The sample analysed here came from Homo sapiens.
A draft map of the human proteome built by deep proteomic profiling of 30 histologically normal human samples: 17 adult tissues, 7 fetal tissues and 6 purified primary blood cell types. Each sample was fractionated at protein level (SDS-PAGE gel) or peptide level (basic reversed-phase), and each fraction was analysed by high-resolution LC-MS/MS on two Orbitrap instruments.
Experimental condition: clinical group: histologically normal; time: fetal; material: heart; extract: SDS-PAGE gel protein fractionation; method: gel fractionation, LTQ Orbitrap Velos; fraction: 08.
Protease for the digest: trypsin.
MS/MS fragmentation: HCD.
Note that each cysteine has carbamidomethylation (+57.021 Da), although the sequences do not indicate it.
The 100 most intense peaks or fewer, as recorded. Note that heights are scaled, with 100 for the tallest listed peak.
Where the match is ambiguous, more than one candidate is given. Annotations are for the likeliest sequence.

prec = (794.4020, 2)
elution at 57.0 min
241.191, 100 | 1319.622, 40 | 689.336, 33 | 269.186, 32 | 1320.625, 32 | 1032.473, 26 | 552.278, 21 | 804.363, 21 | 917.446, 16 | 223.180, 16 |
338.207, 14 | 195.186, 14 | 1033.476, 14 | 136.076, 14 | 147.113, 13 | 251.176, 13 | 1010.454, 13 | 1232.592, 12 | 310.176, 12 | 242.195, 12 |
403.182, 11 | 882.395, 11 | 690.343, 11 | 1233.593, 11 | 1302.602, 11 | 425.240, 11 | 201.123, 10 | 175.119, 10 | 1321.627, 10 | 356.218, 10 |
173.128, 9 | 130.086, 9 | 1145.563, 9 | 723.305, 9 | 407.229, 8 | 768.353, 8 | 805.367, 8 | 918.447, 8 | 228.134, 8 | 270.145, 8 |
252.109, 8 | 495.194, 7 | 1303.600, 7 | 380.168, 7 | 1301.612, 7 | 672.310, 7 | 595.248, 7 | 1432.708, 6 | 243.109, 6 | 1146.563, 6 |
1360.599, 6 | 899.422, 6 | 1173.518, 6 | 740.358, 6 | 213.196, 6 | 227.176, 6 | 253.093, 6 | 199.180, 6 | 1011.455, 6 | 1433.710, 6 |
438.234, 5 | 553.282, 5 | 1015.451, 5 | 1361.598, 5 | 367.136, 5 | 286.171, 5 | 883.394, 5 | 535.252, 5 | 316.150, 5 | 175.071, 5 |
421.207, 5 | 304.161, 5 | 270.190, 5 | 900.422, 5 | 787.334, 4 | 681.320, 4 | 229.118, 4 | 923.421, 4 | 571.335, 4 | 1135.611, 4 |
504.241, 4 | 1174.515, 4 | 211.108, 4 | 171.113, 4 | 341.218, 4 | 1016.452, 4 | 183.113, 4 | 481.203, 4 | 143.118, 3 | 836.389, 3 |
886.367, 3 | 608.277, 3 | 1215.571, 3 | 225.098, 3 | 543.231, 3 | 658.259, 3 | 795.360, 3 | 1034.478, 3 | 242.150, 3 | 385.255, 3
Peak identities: [(147.113, "y1"), (310.176, "y2"), (438.234, "y3"), (552.278, "y4"), (689.336, "y5"), (804.363, "y6"), (917.446, "y7"), (1032.473, "y8"), (1145.563, "y9"), (1232.592, "y10"), (1319.622, "y11"), (1432.708, "y12"), (269.186, "b2"), (356.218, "b3"), (130.086, "y1-NH3"), (421.207, "y3-NH3"), (535.252, "y4-NH3"), (672.310, "y5-NH3"), (787.334, "y6-NH3"), (1015.451, "y8-NH3"), (1215.571, "y10-NH3"), (1301.612, "y11-H2O"), (1302.602, "y11-NH3"), (251.176, "b2-H2O"), (338.207, "b3-H2O"), (425.240, "b4-H2O"), (241.191, "a2"), (173.128, "LS-CO internal"), (175.071, "SS internal"), (183.113, "LS-H2O internal"), (201.123, "LS internal"), (225.098, "DH-CO internal"), (229.118, "LD internal"), (243.109, "NQ internal"), (252.109, "HN internal"), (253.093, "DH internal"), (316.150, "SLD internal"), (367.136, "DHN internal"), (380.168, "HNQ internal"), (403.182, "SSLD internal"), (481.203, "DIDH internal"), (495.194, "DHNQ internal"), (543.231, "HNQY internal"), (136.076, "immonium Y"), (242.195, "a2 iso1"), (270.190, "b2 iso1"), (553.282, "y4 iso1"), (690.343, "y5 iso1"), (805.367, "y6 iso1"), (918.447, "y7 iso1"), (1016.452, "y8-NH3 iso1"), (1033.476, "y8 iso1"), (1034.478, "y8 iso2"), (1146.563, "y9 iso1"), (1233.593, "y10 iso1"), (1303.600, "y11-NH3 iso1"), (1320.625, "y11 iso1"), (1321.627, "y11 iso2"), (1433.710, "y12 iso1")]
Putative IDs:
1) (+42.01)-LLSSLDIDHNQYK (near certain)
Mods: acetylation on the N-terminus | Molecular formula: C70H110N18O24 | Theoretical neutral mass: 1586.7940 Da | Precursor mass error: -2.9 ppm